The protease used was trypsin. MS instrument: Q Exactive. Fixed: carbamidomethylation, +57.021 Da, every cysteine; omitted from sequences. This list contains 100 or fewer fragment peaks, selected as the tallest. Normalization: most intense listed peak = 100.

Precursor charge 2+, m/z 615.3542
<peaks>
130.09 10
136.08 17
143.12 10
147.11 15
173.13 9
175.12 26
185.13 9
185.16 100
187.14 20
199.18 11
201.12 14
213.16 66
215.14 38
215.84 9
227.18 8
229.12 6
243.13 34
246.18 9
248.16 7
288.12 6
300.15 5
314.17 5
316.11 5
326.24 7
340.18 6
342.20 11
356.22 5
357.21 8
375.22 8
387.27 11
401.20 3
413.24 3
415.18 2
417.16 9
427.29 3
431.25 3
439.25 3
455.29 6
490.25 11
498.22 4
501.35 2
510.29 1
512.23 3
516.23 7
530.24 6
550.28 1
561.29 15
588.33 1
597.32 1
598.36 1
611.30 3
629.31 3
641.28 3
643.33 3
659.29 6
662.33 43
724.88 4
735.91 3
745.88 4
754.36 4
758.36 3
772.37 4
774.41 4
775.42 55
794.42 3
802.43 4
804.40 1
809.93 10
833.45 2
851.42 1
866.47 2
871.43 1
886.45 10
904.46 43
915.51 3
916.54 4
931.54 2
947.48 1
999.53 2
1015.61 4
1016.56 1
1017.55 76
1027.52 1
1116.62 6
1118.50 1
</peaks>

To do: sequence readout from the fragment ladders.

The precursor ion at m/z 615.3542 carries charge 2+, so its neutral mass is 1228.694 Da.

y series, reading in from the C-terminus, initial value water plus a proton (19.018):
y1 147.11: +128.09 = K
y2 246.18: +99.07 = V
y3 375.22: +129.04 = E
y4 490.25: +115.03 = D
y5 561.29: +71.04 = A
y6 662.33: +101.04 = T
y7 775.42: +113.09 = L/I
y8 904.46: +129.04 = E
y9 1017.55: +113.09 = L/I
y10 1116.62: +99.07 = V
Beyond the last y ion, up to the whole peptide (MH+): 113.08 = L/I

b series, read from the N-terminus, beginning at a proton (1.007):
b2 213.16: +212.15 = a gap that may be L/I + V (this step gives no order)
b3 326.24: +113.08 = L/I
b4 455.29: +129.05 = E

The matched peptide is LVLEITADEVK, calculated mass 1228.691 Da. The steps do not tell L from I, so the letters chosen there are not shown by the ladders.

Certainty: 0.99
Fragment matches: y1-NH3 = 130.09; y1 = 147.11; a2 = 185.16; internal IT-CO = 187.14; internal EV-CO = 201.12; b2 = 213.16; internal IT = 215.14; internal EV = 229.12; internal LE = 243.13; y2 = 246.18; internal TAD = 288.12; internal ADE = 316.11; b3 = 326.24; internal VLE = 342.20; internal LEI = 356.22; y3-H2O = 357.21; y3 = 375.22; internal ITAD = 401.20; internal ADEV = 415.18; internal TADE = 417.16; a4 = 427.29; b4 = 455.29; y4 = 490.25; y5 = 561.29; y6 = 662.33; y7 = 775.42; y8-H2O = 886.45; y8 = 904.46; y9-H2O = 999.53; y9 = 1017.55; y10 = 1116.62